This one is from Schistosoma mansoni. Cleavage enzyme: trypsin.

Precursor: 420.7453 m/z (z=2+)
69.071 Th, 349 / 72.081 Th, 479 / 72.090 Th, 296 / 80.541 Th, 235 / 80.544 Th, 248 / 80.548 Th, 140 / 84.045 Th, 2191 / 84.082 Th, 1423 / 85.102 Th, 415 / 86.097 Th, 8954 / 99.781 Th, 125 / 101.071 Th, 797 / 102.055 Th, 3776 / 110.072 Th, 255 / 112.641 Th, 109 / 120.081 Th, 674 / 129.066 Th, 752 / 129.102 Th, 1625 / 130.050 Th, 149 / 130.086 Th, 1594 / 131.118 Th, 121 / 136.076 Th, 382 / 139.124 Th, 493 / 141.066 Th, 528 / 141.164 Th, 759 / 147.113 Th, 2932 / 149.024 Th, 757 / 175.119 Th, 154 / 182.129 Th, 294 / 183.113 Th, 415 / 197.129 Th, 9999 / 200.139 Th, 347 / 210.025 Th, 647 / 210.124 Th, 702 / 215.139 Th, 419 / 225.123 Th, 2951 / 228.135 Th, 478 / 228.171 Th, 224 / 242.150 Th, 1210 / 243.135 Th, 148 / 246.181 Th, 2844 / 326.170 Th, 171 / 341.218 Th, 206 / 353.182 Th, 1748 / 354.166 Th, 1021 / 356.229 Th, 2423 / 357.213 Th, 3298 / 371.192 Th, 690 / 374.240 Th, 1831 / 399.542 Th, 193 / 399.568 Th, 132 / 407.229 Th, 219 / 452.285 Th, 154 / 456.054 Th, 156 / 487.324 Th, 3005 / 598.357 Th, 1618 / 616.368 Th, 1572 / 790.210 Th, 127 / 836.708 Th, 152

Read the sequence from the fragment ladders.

Given a precursor m/z of 420.7453 and a charge of 2+, the neutral mass equals 839.476 Da.

y ladder as read from the C-terminus, with water plus a proton (19.018) as the base:
y1 147.113: +128.095 = K
y2 246.181: +99.068 = V
y3 374.240: +128.059 = Q
y4 487.324: +113.084 = L/I
y5 616.368: +129.044 = E
Delta mass, final y ion to intact peptide (MH+): 224.12 = an open gap

b series, N-terminal end first, starting from the mass of a proton (1.007):
b ion 225.123: +224.116 = an open gap
b ion 354.166: +129.043 = E

Together the steps give <224.116>ELQVK, with each open stretch written as its mass. Mass does not tell L from I, so L stands for either.

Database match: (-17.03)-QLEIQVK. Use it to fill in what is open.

(-17.03)-QL accounts for the 224.116 gap (calc. 224.116).
Calculated mass 839.475 Da; observed 839.476 Da.

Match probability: 0.99
Ions assigned: 147.11: y1 +K | 246.18: y2 +V | 374.24: y3 +Q | 487.32: y4 +I | 616.37: y5 +E | 225.12: b2 +(-17.03)-QL | 354.17: b3 +E | 129.10: y1-H2O | 130.09: y1-NH3 | 228.17: y2-H2O | 356.23: y3-H2O | 357.21: y3-NH3 | 598.36: y5-H2O | 84.05: a1 | 197.13: a2 | 326.17: a3 | 200.14: internal QV-CO | 215.14: internal LE-CO | 228.14: internal QV | 242.15: internal IQ | 243.14: internal LE | 341.22: internal IQV | 353.18: internal EIQ-H2O | 371.19: internal EIQ | 72.08: immonium V | 84.08: immonium K-NH3 | 86.10: immonium L/I | 101.07: immonium Q | 102.06: immonium E